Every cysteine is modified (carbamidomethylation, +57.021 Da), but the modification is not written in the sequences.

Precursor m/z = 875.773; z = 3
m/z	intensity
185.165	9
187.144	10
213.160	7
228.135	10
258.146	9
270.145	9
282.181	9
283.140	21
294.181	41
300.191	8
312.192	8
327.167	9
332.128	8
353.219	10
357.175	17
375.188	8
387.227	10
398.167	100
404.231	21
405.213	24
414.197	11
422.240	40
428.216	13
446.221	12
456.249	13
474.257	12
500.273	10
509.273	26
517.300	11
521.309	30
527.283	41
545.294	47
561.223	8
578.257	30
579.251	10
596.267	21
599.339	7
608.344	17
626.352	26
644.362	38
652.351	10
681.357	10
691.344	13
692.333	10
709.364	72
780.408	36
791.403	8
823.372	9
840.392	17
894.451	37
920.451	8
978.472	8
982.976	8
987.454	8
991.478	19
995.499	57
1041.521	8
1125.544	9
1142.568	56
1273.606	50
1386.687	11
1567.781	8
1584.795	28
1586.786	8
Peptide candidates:
- VASSSLVPANDPTLMFTNAGMVQFK | high
Molecular formula: C116H185N29O36S2
Calculated mass: 2624.2978 Da
Intensity explained: 75%
Cleavages seen: 15 of 24
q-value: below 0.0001
Species: Myxococcus xanthus
Residues whose order the peaks leave open: V1-S3, S4-L6, P8-D11, P12-T13, F24-K25
Peak labels: int LV-CO = 185.165; int LV = 213.160; int VQ = 228.135; b3 = 258.146; int SLV-H2O = 282.181; int PAN = 283.140; y2 = 294.181; int SLV = 300.191; int PTL = 312.192; b4-H2O = 327.167; int SSSL = 375.188; int SSLV = 387.227; int PAND = 398.167; y3-H2O = 404.231; y3-NH3 = 405.213; b5-H2O = 414.197; y3 = 422.240; a6 = 517.300; y4 = 521.309; b6-H2O = 527.283; b6 = 545.294; int PANDPT = 596.267; b7-H2O = 626.352; b7 = 644.362; y5 = 652.351; y6 = 709.364; y7 = 780.408; y8 = 894.451; y9-NH3 = 978.472; y18++ = 991.478; y9 = 995.499; b11 = 1041.521; y10-NH3 = 1125.544; y10 = 1142.568; y11 = 1273.606; y12 = 1386.687; y14 = 1584.795

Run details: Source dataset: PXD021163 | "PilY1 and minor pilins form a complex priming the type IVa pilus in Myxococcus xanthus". organism=Myxococcus xanthus DK 1622. Sample conditions: strain: DK1622 derivative. Peptides were generated by digestion with trypsin. Instrument: Q Exactive.